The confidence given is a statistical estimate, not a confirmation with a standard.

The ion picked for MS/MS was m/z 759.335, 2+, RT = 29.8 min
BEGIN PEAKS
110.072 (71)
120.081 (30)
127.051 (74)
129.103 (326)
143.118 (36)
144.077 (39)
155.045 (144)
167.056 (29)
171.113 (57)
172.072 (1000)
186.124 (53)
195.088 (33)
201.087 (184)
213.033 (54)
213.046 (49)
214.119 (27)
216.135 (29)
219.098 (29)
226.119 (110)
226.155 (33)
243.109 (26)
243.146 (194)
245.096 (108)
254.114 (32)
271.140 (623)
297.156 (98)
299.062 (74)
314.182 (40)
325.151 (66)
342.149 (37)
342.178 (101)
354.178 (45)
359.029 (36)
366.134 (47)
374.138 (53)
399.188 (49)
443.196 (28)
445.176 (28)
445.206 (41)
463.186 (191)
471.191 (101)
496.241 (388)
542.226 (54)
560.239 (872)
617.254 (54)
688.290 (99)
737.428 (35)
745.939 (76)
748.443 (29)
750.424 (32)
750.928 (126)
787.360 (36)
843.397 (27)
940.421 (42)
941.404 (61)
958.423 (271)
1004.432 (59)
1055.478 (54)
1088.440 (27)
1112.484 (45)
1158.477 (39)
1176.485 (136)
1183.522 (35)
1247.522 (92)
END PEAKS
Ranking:
1. GNVAGDSKNDPPM(ox)EA, confident, 99%
Modifications: oxidation on M13
Formula: C60H96N18O26S
Monoisotopic mass: 1516.6464 Da
Explained intensity: 77%
Bond coverage: 9 of 14
Ions assigned:
* 219.098 = y(2)
* 366.134 = y(3)
* 463.186 = y(4)
* 560.239 = y(5)
* 1004.432 = y(9)
* 1176.485 = y(11)
* 1247.522 = y(12)
* 172.072 = b(2)
* 271.140 = b(3)
* 342.178 = b(4)
* 843.397 = b(9)
* 958.423 = b(10)
* 1055.478 = b(11)
* 201.087 = y(2)-H2O
* 399.188 = y(4)-CH4SO
* 445.176 = y(4)-H2O
* 496.241 = y(5)-CH4SO
* 542.226 = y(5)-H2O
* 1112.484 = y(11)-CH4SO
* 1158.477 = y(11)-H2O
* 1183.522 = y(12)-CH4SO
* 155.045 = b(2)-NH3
* 254.114 = b(3)-NH3
* 325.151 = b(4)-NH3
* 940.421 = b(10)-H2O
* 941.404 = b(10)-NH3
* 144.077 = a(2)
* 243.146 = a(3)
* 314.182 = a(4)
* 143.118 = internal-VA-CO
* 171.113 = internal-VA
* 186.124 = internal-NV-CO
* 214.119 = internal-NV
* 216.135 = internal-SK
* 245.096 = internal-PM(ox)
* 342.149 = internal-PPM(ox)
* 374.138 = internal-PM(ox)E
* 445.206 = internal-DSKN
* 471.191 = internal-PPM(ox)E

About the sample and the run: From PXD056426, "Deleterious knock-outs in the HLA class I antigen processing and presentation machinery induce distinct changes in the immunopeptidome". Sample: Homo sapiens. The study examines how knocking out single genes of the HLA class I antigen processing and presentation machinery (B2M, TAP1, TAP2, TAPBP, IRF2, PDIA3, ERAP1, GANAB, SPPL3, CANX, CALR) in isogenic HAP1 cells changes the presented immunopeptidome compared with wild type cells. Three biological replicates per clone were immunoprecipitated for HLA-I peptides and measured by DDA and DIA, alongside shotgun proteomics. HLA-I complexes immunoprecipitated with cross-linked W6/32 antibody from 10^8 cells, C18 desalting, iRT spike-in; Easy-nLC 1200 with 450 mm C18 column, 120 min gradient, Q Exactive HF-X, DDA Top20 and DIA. The sample: strain: HAP1; material: cultured cells; extract: HLA class I immunopeptides (W6/32 immunoprecipitation). Sample preparation did not include digestion with a protease. Precursors were fragmented using HCD.